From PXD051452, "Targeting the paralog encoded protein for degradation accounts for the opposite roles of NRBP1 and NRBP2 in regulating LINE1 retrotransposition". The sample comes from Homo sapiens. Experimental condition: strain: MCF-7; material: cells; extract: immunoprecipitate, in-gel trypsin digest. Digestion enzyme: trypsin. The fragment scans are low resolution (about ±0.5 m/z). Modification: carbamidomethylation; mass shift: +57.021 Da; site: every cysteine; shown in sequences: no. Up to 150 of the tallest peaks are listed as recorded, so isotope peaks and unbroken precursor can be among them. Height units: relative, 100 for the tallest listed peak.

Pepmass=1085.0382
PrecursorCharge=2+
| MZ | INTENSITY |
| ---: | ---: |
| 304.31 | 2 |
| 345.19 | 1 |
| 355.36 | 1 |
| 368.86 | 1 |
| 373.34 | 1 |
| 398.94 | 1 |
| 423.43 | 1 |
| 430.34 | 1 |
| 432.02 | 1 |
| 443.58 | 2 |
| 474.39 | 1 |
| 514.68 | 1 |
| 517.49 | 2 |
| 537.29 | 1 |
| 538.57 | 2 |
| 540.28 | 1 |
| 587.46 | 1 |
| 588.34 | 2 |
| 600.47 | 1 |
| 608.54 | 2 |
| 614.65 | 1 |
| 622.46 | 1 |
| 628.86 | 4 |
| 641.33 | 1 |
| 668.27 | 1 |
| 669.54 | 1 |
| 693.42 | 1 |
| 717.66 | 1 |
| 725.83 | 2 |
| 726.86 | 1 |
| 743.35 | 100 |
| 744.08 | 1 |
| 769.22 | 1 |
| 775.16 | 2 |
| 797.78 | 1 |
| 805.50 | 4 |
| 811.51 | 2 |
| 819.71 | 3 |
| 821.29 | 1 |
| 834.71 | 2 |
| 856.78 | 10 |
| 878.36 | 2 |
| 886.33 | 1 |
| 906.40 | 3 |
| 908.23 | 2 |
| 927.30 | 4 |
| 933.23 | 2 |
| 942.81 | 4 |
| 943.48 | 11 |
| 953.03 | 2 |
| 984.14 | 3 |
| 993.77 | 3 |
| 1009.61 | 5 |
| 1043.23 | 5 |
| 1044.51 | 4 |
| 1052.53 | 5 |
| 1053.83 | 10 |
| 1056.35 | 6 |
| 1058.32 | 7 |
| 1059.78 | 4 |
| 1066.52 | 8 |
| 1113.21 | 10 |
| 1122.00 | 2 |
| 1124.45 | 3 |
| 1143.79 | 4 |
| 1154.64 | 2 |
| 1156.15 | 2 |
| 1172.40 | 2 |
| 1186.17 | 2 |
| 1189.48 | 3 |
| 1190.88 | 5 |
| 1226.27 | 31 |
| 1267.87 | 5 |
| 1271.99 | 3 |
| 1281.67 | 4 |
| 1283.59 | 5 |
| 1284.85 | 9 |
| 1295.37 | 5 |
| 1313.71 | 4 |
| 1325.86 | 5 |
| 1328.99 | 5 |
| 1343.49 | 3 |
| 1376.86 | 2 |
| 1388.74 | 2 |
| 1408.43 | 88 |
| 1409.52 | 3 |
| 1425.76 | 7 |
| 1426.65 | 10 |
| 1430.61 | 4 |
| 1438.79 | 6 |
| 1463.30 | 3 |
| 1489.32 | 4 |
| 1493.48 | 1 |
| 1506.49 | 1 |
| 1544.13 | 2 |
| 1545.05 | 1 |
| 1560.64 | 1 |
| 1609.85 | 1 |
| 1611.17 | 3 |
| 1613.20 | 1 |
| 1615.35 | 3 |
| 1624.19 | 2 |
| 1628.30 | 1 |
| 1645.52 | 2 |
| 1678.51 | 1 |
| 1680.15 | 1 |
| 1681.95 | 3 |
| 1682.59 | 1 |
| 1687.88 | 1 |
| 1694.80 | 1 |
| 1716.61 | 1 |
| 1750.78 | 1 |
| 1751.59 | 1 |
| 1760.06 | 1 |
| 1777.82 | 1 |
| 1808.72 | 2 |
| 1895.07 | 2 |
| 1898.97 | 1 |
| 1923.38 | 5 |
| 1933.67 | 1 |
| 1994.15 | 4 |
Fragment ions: y7 at 743.35, b12-H2O at 1408.43, b10 at 1226.27, y9 at 943.48, b9 at 1113.21, y15-H2O(2+) or y8 at 856.78, b12 at 1426.65, b8 at 927.30, b11 at 1313.71, b12-H2O isotope at 1409.52
First choice: [Delta:H(2)C(2)]-LAEVTEEEWLSIPEVGDAR
Assignment confidence: low